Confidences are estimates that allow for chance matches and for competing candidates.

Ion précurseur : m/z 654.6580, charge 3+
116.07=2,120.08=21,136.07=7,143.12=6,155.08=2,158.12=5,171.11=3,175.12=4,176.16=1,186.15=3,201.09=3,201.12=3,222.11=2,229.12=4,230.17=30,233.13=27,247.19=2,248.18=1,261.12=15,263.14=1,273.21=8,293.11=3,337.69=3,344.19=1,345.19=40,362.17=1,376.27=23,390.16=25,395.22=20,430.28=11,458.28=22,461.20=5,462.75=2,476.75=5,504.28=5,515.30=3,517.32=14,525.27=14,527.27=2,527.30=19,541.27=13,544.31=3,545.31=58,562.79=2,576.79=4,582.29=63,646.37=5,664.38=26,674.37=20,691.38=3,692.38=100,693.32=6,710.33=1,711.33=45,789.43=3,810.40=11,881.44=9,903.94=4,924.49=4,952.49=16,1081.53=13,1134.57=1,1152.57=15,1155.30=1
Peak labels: 376.27 = y1 +K[TMT6plex] | 525.27 = y2 +C[Methylthio] | 263.14 = y2++ | 582.29 = y3 +G | 711.33 = y4 +E | 810.40 = y5 +V | 881.44 = y6 +A | 345.19 = b1 +[TMT6plex]-D | 458.28 = b2 +L | 545.31 = b3 +S | 692.38 = b4 +F | 789.43 = b5 +P | 952.49 = b6 +Y | 1081.53 = b7 +E | 1152.57 = b8 +A | 693.32 = y4-H2O | 527.30 = b3-H2O | 674.37 = b4-H2O | 430.28 = a2 | 517.32 = a3 | 664.38 = a4 | 924.49 = a6 | 143.12 = internal AV-CO | 171.11 = internal AV | 201.09 = internal EA | 201.12 = internal LS | 229.12 = internal VE | 233.13 = internal PY-CO | 261.12 = internal PY | 293.11 = internal YE | 390.16 = internal PYE | 461.20 = internal PYEA | 120.08 = F immonium | 136.07 = Y immonium | 230.17 = tag ion
Leading candidate: [TMT6plex]-DLSFPYEAVEGC[Methylthio]K[TMT6plex], 99%
Mods: a TMT 6/10/11-plex tag on the N-terminus, methylthio (MMTS) blocking on C12 and a TMT 6/10/11-plex tag on K13
Formula: C82[13C]8H138N16[15N]2O26S2
Error: -8.1 ppm
Explained intensity: 86%
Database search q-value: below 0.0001
Taxon: Rattus norvegicus

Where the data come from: The study covers Mus musculus and Rattus norvegicus. Peptides were generated by digestion with trypsin. Note that the instrument was Q Exactive HF.